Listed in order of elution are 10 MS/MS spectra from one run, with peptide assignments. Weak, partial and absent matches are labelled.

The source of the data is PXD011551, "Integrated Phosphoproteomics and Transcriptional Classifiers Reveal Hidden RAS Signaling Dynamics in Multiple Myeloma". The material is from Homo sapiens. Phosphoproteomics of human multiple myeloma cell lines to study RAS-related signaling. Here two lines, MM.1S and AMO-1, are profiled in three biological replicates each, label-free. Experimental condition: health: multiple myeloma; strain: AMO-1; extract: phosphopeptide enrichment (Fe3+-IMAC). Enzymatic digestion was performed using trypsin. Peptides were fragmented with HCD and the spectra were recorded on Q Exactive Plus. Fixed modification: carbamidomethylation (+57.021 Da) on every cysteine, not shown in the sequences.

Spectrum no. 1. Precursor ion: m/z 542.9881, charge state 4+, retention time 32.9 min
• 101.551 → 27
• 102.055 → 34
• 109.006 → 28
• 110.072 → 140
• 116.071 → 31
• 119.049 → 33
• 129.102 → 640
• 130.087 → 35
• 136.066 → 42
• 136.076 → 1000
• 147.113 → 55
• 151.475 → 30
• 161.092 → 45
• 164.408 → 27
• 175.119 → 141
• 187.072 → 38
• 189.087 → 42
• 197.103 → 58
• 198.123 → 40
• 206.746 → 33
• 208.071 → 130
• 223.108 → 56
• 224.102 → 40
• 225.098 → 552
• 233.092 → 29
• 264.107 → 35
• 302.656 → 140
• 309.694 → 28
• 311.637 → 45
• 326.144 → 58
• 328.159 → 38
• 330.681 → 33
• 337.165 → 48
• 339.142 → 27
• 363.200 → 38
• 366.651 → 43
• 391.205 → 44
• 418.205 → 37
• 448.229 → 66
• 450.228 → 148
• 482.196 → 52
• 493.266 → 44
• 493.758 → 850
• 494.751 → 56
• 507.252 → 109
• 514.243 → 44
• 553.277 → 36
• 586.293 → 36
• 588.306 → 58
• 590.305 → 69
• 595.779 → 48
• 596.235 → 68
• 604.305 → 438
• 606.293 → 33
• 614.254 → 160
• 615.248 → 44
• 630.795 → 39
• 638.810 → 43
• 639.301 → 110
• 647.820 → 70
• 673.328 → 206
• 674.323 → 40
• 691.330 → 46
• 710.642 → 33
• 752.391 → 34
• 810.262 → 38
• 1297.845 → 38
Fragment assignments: 175.12 y1 +R; 363.20 y3 +TS; 450.23 y4 +S; 507.25 y5 +G; 604.31 y6 +P; 302.66 y6²⁺; 514.24 y9²⁺ +KKS[Phospho]; 595.78 y10²⁺ +Y; 639.30 y11²⁺ +S; 225.10 b2 +SH; 326.14 b3 +T; 614.25 b6 +SSN; 586.29 y6-H2O; 673.33 y7-H3PO4; 337.17 y7-H3PO4²⁺; 590.31 y11-H3PO4²⁺; 630.80 y11-NH3²⁺; 647.82 y12-H3PO4²⁺; 482.20 b5-H2O; 596.24 b6-H2O; 197.10 a2; 161.09 int. TS-CO; 189.09 int. TS; 110.07 imm. H; 136.08 imm. Y
Leading candidate: SHTSSNYDSYKKS[Phospho]PGSTSR
Conf.: highly likely, 95%
Precursor mass error: +2.8 ppm
Bond coverage: 11 of 18
Order not fixed by the main ion series: S1-H2, S4-N6, Y7-D8, K11-S13, T17-S18

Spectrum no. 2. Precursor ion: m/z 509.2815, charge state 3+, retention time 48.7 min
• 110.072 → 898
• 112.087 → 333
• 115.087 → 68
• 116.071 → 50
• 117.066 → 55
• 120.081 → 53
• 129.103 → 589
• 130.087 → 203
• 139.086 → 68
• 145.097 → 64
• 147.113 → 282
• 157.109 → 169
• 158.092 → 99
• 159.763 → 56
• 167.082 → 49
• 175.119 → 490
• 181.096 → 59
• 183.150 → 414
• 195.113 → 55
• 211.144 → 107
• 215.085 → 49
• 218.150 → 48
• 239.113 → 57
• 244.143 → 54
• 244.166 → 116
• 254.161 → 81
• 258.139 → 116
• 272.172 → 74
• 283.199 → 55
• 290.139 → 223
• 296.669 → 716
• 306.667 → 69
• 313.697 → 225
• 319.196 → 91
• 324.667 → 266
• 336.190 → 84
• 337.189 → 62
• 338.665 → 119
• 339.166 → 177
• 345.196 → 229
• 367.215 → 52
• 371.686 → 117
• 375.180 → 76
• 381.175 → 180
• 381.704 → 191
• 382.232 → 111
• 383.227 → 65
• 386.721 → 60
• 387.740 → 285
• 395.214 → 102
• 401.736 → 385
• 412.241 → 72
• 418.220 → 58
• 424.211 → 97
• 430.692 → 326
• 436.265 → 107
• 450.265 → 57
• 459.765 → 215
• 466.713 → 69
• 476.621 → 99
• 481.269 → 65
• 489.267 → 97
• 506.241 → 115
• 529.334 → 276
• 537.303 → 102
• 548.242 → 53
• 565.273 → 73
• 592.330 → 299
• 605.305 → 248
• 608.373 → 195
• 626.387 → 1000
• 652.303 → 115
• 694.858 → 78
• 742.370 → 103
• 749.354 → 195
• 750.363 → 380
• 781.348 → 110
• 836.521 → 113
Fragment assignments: 147.11 y1 +K; 218.15 y2 +A; 319.20 y3 +T; 529.33 y5 +PL; 626.39 y6 +P; 313.70 y6²⁺; 836.52 y8 +PL; 395.21 b3 +RTH; 129.10 y1-H2O; 130.09 y1-NH3; 608.37 y6-H2O; 592.33 b5-H3PO4; 296.67 b5-H3PO4²⁺; 345.20 b6-H3PO4²⁺; 401.74 b7-H3PO4²⁺; 450.27 b8-H3PO4²⁺; 476.62 precursor-H3PO4³⁺; 383.23 int. PLTA; 506.24 int. S[Phospho]KPL; 110.07 imm. H; 112.09 imm. R-NH3
Leading candidate: RTHS[Phospho]KPLPPLTAK
Conf.: highly likely, 95%
Precursor mass error: +3.2 ppm
Bond coverage: 7 of 12
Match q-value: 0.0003
Order not fixed by the main ion series: R1-H3, S4-K5, P6-L7, P9-L10

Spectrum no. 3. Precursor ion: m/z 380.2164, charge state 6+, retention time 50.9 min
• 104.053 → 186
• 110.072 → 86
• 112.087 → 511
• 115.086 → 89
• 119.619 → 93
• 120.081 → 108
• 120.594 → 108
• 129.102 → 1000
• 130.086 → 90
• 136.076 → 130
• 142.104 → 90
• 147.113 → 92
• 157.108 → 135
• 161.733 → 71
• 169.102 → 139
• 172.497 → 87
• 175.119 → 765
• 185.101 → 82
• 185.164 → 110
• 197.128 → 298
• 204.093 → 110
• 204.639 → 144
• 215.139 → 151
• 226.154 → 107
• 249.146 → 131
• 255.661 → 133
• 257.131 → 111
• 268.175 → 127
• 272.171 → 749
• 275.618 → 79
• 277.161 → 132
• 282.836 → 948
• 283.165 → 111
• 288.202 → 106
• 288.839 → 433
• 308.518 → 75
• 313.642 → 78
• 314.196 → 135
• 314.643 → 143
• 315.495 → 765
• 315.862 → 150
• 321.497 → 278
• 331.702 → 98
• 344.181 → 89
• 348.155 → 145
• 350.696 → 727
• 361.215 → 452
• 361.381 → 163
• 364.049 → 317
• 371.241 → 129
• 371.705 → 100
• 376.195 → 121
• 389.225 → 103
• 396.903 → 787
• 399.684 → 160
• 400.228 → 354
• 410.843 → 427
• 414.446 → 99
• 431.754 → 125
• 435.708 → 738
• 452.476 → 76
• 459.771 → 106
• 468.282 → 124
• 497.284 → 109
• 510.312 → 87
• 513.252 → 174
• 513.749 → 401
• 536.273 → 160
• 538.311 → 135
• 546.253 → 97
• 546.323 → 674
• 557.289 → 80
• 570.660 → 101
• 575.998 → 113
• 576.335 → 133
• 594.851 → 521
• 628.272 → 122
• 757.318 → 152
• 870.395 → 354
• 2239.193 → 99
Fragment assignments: 175.12 y1 +R; 272.17 y2 +P; 400.23 y3 +Q; 497.28 y4 +P; 249.15 y4²⁺; 468.28 y8²⁺; 546.32 y10²⁺ +GV; 594.85 y11²⁺ +P; 396.90 y11³⁺; 576.00 y16³⁺; 157.11 y1-H2O; 459.77 y8-NH3²⁺; 268.18 b2-NH3; 510.31 b5-H3PO4; 255.66 b5-H3PO4²⁺; 536.27 b9-NH3²⁺; 112.09 imm. R-NH3; 576.34 y16³⁺ isotope
Leading candidate: KRS[Phospho]VGQRPVPGVGRPKPQPR
Conf.: highly likely, 90%
Precursor mass error: +0.4 ppm
Bond coverage: 8 of 19
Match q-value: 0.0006
Order not fixed by the main ion series: K1-V4, G5-V9, G11-V12, G13-K16

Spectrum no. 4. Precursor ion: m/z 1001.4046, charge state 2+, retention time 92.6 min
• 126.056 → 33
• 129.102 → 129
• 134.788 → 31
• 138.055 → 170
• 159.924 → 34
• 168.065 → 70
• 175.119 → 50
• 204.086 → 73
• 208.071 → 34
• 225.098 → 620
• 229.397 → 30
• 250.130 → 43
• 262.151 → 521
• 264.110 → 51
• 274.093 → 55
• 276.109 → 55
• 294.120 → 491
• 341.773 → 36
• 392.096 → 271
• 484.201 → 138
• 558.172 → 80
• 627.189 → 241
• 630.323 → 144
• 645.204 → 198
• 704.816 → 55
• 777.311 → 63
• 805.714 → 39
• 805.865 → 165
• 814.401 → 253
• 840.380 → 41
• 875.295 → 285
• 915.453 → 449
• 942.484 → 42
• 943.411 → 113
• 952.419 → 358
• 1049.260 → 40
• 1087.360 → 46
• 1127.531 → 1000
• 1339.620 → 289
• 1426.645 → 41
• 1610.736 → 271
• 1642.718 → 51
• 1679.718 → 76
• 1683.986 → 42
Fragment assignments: 175.12 y1 +R; 262.15 y2 +S; 630.32 y6; 814.40 y8 +PS; 915.45 y9 +T; 1127.53 y11 +PD; 1339.62 y13 +PD; 1426.65 y14 +S; 1610.74 y16 +PS; 805.87 y16²⁺; 225.10 b2 +SH; 392.10 b3 +S[Phospho]; 875.30 b8; 1087.36 b10 +PD; 704.82 y14-H2O²⁺; 840.38 y17-H3PO4²⁺; 294.12 b3-H3PO4; 558.17 b5-H2O; 645.20 b6-H2O; 777.31 b8-H3PO4; 1642.72 b17-H3PO4; 952.42 precursor-H3PO4²⁺; 484.20 int. PSSPD
Leading candidate: SHS[Phospho]PSSPDPDTPSPVGDSR
Conf.: highly likely, 90%
Precursor mass error: -8.3 ppm
Bond coverage: 10 of 18
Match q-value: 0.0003
Order not fixed by the main ion series: S1-H2, P4-S5, P7-D8, P9-D10, P12-S13, P14-D17

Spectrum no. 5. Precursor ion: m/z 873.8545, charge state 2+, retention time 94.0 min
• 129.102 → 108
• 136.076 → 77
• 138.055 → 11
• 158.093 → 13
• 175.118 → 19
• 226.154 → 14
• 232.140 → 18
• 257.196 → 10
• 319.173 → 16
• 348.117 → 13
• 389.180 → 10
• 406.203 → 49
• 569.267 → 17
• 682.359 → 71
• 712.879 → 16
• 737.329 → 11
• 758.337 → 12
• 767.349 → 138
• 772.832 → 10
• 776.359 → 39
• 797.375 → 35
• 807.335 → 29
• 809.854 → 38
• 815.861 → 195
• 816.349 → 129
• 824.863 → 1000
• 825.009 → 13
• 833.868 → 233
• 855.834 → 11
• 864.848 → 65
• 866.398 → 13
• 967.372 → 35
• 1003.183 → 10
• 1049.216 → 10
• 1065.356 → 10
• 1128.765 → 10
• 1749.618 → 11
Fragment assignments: 175.12 y1 +R; 232.14 y2 +G; 319.17 y3 +S; 406.20 y4 +S; 569.27 y5 +Y; 682.36 y6 +L; 797.38 y7 +D; 772.83 y13²⁺; 816.35 y14²⁺ +S; 1065.36 b9; 158.09 y1-NH3; 389.18 y4-NH3; 866.40 y8-H3PO4; 767.35 y14-H3PO4²⁺; 807.34 y14-H2O²⁺; 348.12 b3-H2O; 967.37 b9-H3PO4; 824.86 precursor-H3PO4²⁺; 864.85 precursor-H2O²⁺; 136.08 imm. Y
Leading candidate: DSYSSSRS[Phospho]DLYSSGR
Conf.: about even, 50%
Other possibilities: DSYSSS[Phospho]RSDLYSSGR [less likely, 20%]; DSYSS[Phospho]SRSDLYSSGR [less likely, 15%]; DSYS[Phospho]SSRSDLYSSGR [less likely, 15%]

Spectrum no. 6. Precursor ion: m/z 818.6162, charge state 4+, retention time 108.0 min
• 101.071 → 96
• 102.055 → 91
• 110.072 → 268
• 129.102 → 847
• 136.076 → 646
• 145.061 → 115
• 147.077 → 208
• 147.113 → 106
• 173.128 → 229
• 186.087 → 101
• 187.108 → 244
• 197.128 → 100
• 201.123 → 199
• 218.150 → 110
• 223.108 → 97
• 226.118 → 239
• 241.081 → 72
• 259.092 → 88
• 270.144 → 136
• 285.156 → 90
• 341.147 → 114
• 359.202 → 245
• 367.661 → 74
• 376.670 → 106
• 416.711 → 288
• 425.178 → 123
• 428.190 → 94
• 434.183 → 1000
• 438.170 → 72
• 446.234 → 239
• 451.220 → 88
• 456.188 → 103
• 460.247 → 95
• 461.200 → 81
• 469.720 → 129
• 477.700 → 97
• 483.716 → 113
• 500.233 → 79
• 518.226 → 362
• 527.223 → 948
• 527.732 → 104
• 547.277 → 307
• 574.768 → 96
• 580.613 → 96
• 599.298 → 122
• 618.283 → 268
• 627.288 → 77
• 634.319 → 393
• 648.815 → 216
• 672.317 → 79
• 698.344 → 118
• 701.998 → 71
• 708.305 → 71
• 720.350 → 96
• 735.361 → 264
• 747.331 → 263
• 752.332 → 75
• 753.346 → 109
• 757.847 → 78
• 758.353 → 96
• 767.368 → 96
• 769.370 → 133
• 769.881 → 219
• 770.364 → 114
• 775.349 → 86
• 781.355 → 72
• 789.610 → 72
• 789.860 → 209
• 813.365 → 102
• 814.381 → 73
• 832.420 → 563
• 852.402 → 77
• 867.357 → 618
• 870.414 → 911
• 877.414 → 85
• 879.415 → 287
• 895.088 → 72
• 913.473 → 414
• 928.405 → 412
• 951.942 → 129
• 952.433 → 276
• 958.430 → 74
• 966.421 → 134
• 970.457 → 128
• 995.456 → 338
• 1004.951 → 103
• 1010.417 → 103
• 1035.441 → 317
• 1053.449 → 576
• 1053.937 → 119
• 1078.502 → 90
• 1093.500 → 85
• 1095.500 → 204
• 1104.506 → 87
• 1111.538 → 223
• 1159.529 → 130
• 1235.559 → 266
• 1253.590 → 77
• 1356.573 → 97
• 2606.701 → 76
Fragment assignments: 359.20 y3 +PSR; 446.23 y4 +S; 547.28 y5 +T; 634.32 y6 +S; 735.36 y7 +T; 832.42 y8 +P; 416.71 y8²⁺; 1356.57 y13; 747.33 y14²⁺ +H; 928.41 y17²⁺ +PQH; 145.06 b2 +SG; 456.19 b5 +SSH; 527.22 b6 +A; 752.33 b8 +PQ; 376.67 b8²⁺; 867.36 b9 +D; 434.18 b9²⁺; 966.42 b10 +V; 483.72 b10²⁺; 1053.45 b11 +S; 1253.59 b13 +LS; 627.29 b13²⁺; 958.43 b18²⁺; 672.32 b19³⁺ +V; 1093.50 b21²⁺ +GN; 758.35 b22³⁺ +S; 451.22 y9-H3PO4²⁺; 1159.53 y12-H3PO4; 698.34 y14-H3PO4²⁺; 879.42 y17-H3PO4²⁺; 1104.51 y21-H3PO4²⁺; 438.17 b5-H2O; 367.66 b8-H2O²⁺; 425.18 b9-H2O²⁺; 1035.44 b11-H2O; 518.23 b11-H2O²⁺; 574.77 b12-H2O²⁺; 1235.56 b13-H2O; 618.28 b13-H2O²⁺; 428.19 a5; 173.13 int. SL-CO; 187.11 int. VS; 201.12 int. SL; 226.12 int. PQ; 341.15 int. PQD; 500.23 int. PQHH; 101.07 imm. Q; 110.07 imm. H; 136.08 imm. Y
Leading candidate: SGSSHAPQDVSLSYPQHHVGNSS[Phospho]PTSTSPSR
Conf.: highly likely, 95%
Precursor mass error: +0.9 ppm
Bond coverage: 20 of 30
Order not fixed by the main ion series: S1-G2, S3-H5, P7-Q8, L12-S13, P15-H17, G20-N21, P29-R31

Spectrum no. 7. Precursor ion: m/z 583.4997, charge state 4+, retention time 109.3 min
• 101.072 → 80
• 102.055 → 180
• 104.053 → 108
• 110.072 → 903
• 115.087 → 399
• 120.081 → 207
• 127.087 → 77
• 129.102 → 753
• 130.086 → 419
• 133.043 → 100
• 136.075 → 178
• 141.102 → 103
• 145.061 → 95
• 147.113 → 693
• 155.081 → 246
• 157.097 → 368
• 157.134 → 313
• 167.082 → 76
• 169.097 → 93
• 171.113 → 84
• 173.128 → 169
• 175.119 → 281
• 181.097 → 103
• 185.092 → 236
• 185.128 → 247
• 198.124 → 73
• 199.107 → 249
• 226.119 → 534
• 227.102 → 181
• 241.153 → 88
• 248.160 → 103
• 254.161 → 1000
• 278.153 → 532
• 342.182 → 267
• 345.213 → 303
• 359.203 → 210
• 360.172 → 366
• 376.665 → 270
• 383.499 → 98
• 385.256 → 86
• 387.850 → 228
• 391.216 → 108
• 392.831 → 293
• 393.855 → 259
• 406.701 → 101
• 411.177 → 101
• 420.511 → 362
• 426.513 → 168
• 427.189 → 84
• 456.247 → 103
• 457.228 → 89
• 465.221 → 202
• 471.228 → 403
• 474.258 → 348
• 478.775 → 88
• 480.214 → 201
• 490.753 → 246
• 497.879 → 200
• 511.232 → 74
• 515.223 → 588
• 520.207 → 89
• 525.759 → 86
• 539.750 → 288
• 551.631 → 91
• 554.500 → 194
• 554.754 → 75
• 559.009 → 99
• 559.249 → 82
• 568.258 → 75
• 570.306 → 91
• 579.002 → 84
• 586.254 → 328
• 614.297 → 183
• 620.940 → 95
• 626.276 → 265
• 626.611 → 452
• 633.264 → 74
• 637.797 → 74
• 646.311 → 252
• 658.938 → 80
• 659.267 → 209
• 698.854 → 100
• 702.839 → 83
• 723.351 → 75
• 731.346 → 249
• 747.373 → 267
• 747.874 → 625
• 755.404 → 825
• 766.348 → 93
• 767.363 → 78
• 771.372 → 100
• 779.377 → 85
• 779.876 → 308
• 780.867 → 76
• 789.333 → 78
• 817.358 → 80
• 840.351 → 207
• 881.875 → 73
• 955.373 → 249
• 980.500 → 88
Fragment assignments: 147.11 y1 +K; 278.15 y2 +M; 480.21 y4 +SD; 840.35 y7 +SCI; 520.21 b8²⁺; 392.83 b9³⁺ +H; 426.51 b10³⁺ +T; 497.88 b12³⁺ +VD; 129.10 y1-H2O; 130.09 y1-NH3; 241.15 b4-H3PO4²⁺; 342.18 b6-H3PO4²⁺; 406.70 b7-H3PO4²⁺; 471.23 b8-H3PO4²⁺; 539.75 b9-H3PO4²⁺; 559.01 precursor-H3PO4⁴⁺; 579.00 precursor-H2O⁴⁺; 102.06 imm. E; 104.05 imm. M; 110.07 imm. H; 133.04 imm. C(cam)
Leading candidate: RRVS[Phospho]SDEEHTVDSCISDMK
Conf.: more likely than not, 75%
Other possibilities: RRVSS[Phospho]DEEHTVDSCISDMK [less likely, 25%]

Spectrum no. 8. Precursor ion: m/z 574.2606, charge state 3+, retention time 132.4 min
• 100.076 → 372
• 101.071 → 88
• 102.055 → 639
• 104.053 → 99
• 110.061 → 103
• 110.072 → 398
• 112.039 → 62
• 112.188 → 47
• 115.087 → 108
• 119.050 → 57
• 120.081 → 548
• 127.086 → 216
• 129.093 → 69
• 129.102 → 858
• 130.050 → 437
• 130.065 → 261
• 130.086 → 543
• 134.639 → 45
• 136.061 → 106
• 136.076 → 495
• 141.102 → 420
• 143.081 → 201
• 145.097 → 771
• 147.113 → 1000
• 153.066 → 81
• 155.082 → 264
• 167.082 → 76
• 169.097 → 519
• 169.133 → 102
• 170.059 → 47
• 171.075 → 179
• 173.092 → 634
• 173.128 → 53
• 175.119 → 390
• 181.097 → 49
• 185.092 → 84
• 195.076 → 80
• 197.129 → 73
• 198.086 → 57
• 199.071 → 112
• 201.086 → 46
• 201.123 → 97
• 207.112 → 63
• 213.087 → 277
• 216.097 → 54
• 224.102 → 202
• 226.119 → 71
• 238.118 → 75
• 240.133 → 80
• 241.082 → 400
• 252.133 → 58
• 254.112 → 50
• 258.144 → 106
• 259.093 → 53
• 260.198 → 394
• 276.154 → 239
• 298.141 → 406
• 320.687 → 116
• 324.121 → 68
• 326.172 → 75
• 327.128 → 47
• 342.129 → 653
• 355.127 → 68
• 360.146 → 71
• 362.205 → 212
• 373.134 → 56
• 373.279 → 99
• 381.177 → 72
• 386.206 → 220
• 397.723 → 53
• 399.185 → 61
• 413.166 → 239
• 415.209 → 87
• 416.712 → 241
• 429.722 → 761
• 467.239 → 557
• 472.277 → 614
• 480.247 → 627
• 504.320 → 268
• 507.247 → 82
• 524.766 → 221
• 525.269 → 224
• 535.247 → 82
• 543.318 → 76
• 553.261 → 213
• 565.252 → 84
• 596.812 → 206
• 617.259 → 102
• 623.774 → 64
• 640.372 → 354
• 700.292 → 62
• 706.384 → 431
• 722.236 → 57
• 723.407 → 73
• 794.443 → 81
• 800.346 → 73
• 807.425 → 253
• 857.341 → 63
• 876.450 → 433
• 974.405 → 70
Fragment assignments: 147.11 y1 +K; 276.15 y2 +E; 472.28 y4 +PV; 543.32 y5 +A; 640.37 y6 +P; 320.69 y6²⁺; 130.05 b1 +[Acetyl]-S; 259.09 b2 +E; 360.15 b3 +T; 129.10 y1-H2O; 130.09 y1-NH3; 258.14 y2-H2O; 723.41 y7-H3PO4; 362.21 y7-H3PO4²⁺; 794.44 y8-H3PO4; 397.72 y8-H3PO4²⁺; 596.81 y12-H3PO4²⁺; 241.08 b2-H2O; 342.13 b3-H2O; 413.17 b4-H2O; 102.06 a1; 240.13 int. APA; 298.14 int. PAE; 326.17 int. PVE; 399.19 int. ETAP
Leading candidate: [Acetyl]-SETAPAETAT[Phospho]PAPVEK
Conf.: almost certain, 99%
Precursor mass error: -0.3 ppm
Bond coverage: 8 of 15
Order not fixed by the main ion series: A4-T10, P13-V14

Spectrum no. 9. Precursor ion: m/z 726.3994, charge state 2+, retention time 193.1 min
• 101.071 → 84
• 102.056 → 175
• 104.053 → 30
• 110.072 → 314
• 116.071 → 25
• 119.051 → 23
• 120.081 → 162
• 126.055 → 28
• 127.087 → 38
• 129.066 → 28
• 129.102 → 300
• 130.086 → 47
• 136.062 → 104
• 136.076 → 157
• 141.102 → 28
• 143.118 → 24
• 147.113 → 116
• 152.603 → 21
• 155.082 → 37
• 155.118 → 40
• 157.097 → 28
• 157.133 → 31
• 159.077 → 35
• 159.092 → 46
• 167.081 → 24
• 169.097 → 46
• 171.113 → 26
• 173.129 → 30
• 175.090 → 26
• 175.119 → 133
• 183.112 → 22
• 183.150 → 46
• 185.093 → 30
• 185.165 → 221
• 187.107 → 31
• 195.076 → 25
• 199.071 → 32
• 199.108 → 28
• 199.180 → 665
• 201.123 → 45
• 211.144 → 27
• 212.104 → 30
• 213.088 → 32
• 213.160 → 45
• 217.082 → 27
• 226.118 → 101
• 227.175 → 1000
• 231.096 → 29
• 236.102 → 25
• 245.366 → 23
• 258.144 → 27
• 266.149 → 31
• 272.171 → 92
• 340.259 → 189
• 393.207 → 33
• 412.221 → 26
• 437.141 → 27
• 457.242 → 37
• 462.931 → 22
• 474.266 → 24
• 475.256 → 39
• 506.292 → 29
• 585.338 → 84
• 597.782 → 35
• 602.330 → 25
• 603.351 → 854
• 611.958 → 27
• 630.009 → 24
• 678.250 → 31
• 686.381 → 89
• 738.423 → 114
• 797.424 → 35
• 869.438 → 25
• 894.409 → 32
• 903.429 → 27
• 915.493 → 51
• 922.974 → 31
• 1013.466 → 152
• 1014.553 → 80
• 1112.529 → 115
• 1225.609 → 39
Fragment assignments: 147.11 y1 +K; 506.29 y4 +PYV; 603.35 y5 +P; 1013.47 y8 +TQT[Phospho]; 1112.53 y9 +V; 1225.61 y10 +I; 227.18 b2 +IL; 340.26 b3 +I; 129.10 y1-H2O; 130.09 y1-NH3; 686.38 y6-H3PO4; 894.41 y7-H2O; 915.49 y8-H3PO4; 1014.55 y9-H3PO4; 199.18 a2; 173.13 int. VT-CO; 183.11 int. VT-H2O; 185.17 int. IV-CO; 201.12 int. VT; 213.16 int. IV; 457.24 int. PPYV; 101.07 imm. Q; 136.08 imm. Y
Leading candidate: ILIVTQT[Phospho]PPYVK
Conf.: highly likely, 90%
Other possibilities: ILIVT[Phospho]QTPPYVK [less likely, 5%]
Precursor mass error: +0.4 ppm
Bond coverage: 6 of 11
Order not fixed by the main ion series: T5-T7, P9-V11

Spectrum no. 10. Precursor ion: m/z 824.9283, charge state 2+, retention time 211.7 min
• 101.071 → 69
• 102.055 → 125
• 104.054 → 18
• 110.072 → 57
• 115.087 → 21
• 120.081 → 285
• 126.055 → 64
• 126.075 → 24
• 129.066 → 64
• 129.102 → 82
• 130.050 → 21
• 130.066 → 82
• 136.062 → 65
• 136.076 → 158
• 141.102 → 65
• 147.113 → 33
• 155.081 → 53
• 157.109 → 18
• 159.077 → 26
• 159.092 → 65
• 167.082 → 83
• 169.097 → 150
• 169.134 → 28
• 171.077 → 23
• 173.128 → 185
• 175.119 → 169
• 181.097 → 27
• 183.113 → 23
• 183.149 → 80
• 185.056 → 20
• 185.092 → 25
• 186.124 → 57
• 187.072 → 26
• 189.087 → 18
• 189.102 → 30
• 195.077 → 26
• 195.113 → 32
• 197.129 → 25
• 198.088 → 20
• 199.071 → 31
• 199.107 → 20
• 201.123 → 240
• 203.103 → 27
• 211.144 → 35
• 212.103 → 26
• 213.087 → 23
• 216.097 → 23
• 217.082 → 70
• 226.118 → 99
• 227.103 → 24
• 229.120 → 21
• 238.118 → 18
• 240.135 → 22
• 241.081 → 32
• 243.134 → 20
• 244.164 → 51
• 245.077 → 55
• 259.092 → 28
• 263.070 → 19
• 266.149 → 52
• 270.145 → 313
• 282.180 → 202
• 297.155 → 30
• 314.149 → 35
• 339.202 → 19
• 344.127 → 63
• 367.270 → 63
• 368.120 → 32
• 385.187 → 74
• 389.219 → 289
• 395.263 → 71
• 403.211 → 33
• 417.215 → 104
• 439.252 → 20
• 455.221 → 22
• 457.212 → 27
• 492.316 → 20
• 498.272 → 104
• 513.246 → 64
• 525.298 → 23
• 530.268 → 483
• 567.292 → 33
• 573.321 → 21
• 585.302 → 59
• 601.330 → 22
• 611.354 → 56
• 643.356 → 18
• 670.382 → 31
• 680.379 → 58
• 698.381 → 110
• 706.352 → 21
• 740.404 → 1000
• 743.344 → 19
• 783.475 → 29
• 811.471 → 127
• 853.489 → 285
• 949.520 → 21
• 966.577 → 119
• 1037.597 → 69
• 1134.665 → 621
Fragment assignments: 175.12 y1 +R; 530.27 y5; 643.36 y6 +I; 740.40 y7 +P; 853.49 y8 +L; 966.58 y9 +L; 1134.67 y11 +PA; 201.12 b2 +SI; 368.12 b3 +S[Phospho]; 157.11 y1-H2O; 513.25 y5-NH3; 183.11 b2-H2O; 270.15 b3-H3PO4; 417.22 b4-H3PO4; 585.30 b6-H3PO4; 698.38 b7-H3PO4; 811.47 b8-H3PO4; 173.13 a2; 141.10 int. PA-CO; 155.08 int. PG; 169.10 int. PA; 183.15 int. LP-CO; 211.14 int. LP; 282.18 int. PAL; 395.26 int. PALL; 492.32 int. PALLP; 120.08 imm. F
Leading candidate: SIS[Phospho]FPALLPIPGSNR
Conf.: highly likely, 90%
Other possibilities: S[Phospho]ISFPALLPIPGSNR [less likely, 5%]
Precursor mass error: +2.1 ppm
Bond coverage: 9 of 14
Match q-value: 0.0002
Order not fixed by the main ion series: S1-I2, P5-A6, P11-N14